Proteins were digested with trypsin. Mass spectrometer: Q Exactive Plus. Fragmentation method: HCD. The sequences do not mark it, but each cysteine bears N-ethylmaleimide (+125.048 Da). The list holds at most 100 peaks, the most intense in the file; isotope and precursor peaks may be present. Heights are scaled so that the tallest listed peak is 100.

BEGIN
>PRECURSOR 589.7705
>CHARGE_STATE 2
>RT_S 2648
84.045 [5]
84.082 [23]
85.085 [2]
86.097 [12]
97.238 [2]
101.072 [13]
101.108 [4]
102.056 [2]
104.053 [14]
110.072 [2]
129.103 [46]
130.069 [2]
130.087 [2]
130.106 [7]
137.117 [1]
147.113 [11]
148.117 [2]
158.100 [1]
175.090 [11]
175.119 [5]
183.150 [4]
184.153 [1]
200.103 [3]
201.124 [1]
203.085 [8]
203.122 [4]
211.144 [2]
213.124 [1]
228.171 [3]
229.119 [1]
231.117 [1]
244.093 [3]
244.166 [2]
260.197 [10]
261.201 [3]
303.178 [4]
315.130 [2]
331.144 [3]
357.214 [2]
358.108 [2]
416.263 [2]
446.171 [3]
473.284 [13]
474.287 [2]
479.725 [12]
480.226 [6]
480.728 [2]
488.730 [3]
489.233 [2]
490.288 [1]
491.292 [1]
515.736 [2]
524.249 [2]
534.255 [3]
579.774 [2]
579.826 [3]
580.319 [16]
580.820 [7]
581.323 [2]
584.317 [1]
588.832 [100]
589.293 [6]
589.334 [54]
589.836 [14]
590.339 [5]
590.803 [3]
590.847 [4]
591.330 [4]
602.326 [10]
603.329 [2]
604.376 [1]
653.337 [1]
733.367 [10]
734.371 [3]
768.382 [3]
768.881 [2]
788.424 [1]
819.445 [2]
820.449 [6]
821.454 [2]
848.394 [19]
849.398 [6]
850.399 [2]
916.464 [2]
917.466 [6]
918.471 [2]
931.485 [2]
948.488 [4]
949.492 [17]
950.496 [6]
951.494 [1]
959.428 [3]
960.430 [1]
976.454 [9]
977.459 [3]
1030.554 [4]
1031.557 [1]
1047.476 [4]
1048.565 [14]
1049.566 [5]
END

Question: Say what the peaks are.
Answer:
mz,ion
84.05,immonium E-H2O
86.10,immonium L/I
101.07,immonium Q
102.06,immonium E
104.05,immonium M
175.09,a2
175.12,y1
203.09,b2
303.18,y2
315.13,AQD internal
331.14,b3
416.26,y3
446.17,b4
473.28,y4
474.29,y4 13C
479.73,y8-H2O^2+
480.23,y8-H2O^2+ 13C
480.73,y8-H2O^2+ 13C2
488.73,y8^2+
489.23,y8^2+ 13C
515.74,y9-NH3^2+
524.25,y9^2+
584.32,y5-H2O
602.33,y5
603.33,y5 13C
733.37,y6
734.37,y6 13C
848.39,y7
849.40,y7 13C
850.40,y7 13C2
959.43,y8-NH3
960.43,y8-NH3 13C
976.45,y8
977.46,y8 13C

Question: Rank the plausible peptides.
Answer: MAQDMEGLQR
Match confidence: 99%
Probable second peptide in the scan: KVESELTELK (2+), giving y1 147.11, b2 228.17, y2 260.20, b3 357.21, y4 490.29, y7 819.45, b8 916.46, y8 948.49